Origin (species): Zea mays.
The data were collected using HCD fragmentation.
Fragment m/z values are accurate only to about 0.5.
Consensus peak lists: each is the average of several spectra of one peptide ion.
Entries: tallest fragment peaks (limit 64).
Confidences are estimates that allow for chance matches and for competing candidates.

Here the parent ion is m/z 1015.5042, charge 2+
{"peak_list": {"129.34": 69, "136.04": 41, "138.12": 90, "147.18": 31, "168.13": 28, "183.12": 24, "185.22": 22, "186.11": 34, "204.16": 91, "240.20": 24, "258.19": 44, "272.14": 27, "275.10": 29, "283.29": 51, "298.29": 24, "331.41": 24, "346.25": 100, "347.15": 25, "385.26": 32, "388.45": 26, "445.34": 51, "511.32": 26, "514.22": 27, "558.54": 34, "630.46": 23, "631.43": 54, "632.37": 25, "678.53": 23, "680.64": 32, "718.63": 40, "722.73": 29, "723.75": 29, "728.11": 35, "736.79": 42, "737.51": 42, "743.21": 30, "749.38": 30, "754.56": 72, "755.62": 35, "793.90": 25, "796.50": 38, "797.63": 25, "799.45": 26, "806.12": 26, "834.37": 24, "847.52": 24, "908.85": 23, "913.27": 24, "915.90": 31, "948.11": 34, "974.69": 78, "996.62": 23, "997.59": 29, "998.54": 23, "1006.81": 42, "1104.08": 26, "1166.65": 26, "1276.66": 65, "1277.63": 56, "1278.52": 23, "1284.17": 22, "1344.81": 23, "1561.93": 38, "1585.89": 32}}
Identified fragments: 346.25 y3, 754.56 y7, 1276.66 b11, 1277.63 b11 isotope, 445.34 y4, 258.19 y2-NH3, 1006.81 parent-H2O 2+, 136.04 imm(Y), 755.62 y7 isotope, 558.54 y5, 1585.89 b14, 147.18 y1, 749.38 b7, 1166.65 y10, 847.52 b8-NH3, 183.12 b2-H2O
Peptide call: LSYGLSQDHC[Carbamidomethyl]DPVLVAQK
Probability: 99%
Calculated monoisotopic mass: 2028.9939 Da
Cleavages seen: 7 of 17
Residues the ladder does not order: L1-Q7, H9-D11, P12-V13, A16-Q17